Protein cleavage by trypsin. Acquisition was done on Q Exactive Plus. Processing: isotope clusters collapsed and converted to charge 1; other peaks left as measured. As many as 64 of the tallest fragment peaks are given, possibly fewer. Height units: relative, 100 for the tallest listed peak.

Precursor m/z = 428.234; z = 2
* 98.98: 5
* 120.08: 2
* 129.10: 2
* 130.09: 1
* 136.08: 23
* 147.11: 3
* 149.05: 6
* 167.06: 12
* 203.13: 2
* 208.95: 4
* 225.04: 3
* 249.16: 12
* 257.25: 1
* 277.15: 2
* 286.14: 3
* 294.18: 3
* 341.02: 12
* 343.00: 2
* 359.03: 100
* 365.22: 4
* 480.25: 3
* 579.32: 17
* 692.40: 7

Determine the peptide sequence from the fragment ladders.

The precursor ion (m/z 428.234, charge 2+) has a neutral mass of 854.453 Da.

Beginning at water plus a proton (19.018), read the y ions from the C-terminus:
y1 147.11: +128.09 = K
y2 294.18: +147.07 = F
y3 365.22: +71.04 = A
y4 480.25: +115.03 = D
y5 579.32: +99.07 = V
y6 692.40: +113.08 = L/I
From the final y ion to the full peptide (MH+): 163.06 = Y

So the match is YLVDAFK, and its mass works out to 854.454 Da. Note that the steps do not separate L from I.

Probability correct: 99%
Interpreted peaks: Imm-Y 136.08, y(5) 579.32, a(2) 249.16, y(6) 692.40, y(3) 365.22, y(2) 294.18, int(VDA) 286.14, y(4) 480.25, y(1) 147.11, Imm-F 120.08, b(2) 277.15, y(1)-H2O 129.10, y(1)-NH3 130.09